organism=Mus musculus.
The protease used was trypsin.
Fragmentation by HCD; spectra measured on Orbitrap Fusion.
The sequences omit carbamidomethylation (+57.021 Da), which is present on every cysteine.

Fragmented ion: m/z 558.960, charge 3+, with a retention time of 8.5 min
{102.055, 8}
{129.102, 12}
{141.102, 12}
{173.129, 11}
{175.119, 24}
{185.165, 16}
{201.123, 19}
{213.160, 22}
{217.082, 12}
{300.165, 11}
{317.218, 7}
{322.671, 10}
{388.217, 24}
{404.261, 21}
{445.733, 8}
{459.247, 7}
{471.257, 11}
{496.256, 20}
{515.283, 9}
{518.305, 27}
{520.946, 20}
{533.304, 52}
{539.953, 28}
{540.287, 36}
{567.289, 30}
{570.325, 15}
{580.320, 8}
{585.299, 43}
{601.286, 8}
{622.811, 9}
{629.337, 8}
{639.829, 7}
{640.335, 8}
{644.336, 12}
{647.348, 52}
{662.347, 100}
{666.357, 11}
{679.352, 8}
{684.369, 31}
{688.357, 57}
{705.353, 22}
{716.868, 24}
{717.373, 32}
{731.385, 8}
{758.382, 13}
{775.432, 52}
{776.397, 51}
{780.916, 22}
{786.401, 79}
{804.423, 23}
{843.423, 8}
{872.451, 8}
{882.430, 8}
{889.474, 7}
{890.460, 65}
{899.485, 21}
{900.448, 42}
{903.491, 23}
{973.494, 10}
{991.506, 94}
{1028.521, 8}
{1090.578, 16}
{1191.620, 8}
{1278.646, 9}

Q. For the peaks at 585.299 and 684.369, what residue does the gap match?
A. With a residue mass of 99.068, valine (V) matches the gap of 99.070.

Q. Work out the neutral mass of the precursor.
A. In daltons, 1673.858, from (m/z − 1.00728) × 3.

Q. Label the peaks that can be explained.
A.
  102.055 imm(E)
  173.129 int TV-28
  175.119 y1
  201.123 int TV
  217.082 int TD
  300.165 b2
  322.671 y5-18^2
  388.217 y6^2
  404.261 y3
  445.733 y7^2
  496.256 y8^2
  533.304 y4
  567.289 b5-18
  585.299 b5
  601.286 int PSTVTD
  639.829 y11^2
  640.335 y11^2+i
  644.336 y5-18
  662.347 y5
  666.357 b6-18
  679.352 y12-18^2
  684.369 b6
  688.357 y12^2
  716.868 y13^2
  717.373 y13^2+i
  775.432 y6
  872.451 y7-18
  882.430 b8-18
  890.460 y7
  900.448 b8
  973.494 y8-18
  991.506 y8
  1090.578 y9
  1191.620 y10
  1278.646 y11

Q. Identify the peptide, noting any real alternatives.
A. K(gg)GPSTVTDLEETKR
Assignment confidence: 99%
Other candidates: n/a

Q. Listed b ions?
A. b2, b5, b6 and b8.

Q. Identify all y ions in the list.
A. y1, y3, y4, y5, y6, y7, y8, y9, y10, y11, y12 and y13.